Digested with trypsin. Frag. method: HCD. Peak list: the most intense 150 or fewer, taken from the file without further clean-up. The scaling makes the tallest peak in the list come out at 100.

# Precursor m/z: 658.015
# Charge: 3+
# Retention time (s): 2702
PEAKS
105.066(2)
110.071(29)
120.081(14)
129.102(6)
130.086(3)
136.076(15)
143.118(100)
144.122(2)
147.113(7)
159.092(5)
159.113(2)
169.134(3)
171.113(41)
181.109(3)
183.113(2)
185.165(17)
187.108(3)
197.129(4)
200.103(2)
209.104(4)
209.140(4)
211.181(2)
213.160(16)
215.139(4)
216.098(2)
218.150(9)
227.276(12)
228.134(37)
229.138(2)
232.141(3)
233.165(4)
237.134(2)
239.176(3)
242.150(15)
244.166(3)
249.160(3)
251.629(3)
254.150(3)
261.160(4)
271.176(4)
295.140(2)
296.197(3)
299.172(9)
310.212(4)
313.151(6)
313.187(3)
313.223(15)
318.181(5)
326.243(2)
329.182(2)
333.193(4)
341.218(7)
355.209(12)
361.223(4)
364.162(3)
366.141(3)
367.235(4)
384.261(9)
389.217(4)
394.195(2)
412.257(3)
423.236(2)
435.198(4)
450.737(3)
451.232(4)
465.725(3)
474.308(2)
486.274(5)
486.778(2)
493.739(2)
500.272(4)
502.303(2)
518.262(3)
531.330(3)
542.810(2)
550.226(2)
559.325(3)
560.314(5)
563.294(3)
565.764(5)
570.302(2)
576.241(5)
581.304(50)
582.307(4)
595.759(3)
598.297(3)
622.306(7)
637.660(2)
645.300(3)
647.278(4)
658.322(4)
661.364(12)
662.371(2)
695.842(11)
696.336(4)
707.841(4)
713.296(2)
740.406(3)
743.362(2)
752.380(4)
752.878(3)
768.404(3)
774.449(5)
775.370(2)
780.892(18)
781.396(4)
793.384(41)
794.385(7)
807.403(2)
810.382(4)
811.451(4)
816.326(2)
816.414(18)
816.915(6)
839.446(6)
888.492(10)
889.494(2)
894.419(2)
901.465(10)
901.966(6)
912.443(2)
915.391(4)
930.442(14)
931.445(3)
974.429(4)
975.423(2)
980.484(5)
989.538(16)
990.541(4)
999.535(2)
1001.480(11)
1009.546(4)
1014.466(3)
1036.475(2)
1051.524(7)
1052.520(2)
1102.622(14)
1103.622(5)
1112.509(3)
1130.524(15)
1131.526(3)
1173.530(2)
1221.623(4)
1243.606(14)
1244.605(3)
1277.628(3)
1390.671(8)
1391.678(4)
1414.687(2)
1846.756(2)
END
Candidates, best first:
  AVGLAGLFIEAHPDPEHAK, secure
Theoretical neutral mass: 1971.0214 Da
Explained intensity: 63%
Measured neutral mass: 1971.023 Da
Termini: one end was not made by the enzyme
Order not fixed by the main ion series: A1-V2, P13-D14, P15-E16
Peak labels:
y1 +K: 147.11
y2 +A: 218.15
y3 +H: 355.21
y5 +PE: 581.30
y7 +PD: 793.38
y8 +H: 930.44
y8^2: 465.73
y9 +A: 1001.48
y10 +E: 1130.52
y10^2: 565.76
y11 +I: 1243.61
y11^2: 622.31
y12 +F: 1390.67
y12^2: 695.84
y13^2 +L: 752.38
y14^2 +G: 780.89
y15^2 +A: 816.41
y16^3 +L: 582.31
y17^2 +G: 901.47
b2 +AV: 171.11
b3 +G: 228.13
b4 +L: 341.22
b5 +A: 412.26
y1-H2O: 129.10
y1-NH3: 130.09
y5-H2O: 563.29
y7-H2O: 775.37
y10-H2O: 1112.51
y15-H2O^2: 807.40
a2: 143.12
a4: 313.22
a5: 384.26
int AH-CO: 181.11
int AH: 209.10
int LF-CO: 233.17
int GLA: 242.15
int LF: 261.16
int GLAG: 299.17
int GLF: 318.18
int PEH: 364.16
int AGLF: 389.22
int EAHP: 435.20
int IEAH: 451.23
int PDPEH: 576.24
int PDPEHA: 647.28
immonium H: 110.07
immonium F: 120.08
a2 isotope: 144.12
b3 isotope: 229.14
y13^2 isotope: 752.88
y14^2 isotope: 781.40
y7 isotope: 794.39
y15^2 isotope: 816.92
y17^2 isotope: 901.97
y8 isotope: 931.45
y10 isotope: 1131.53
y11 isotope: 1244.61
y12 isotope: 1391.68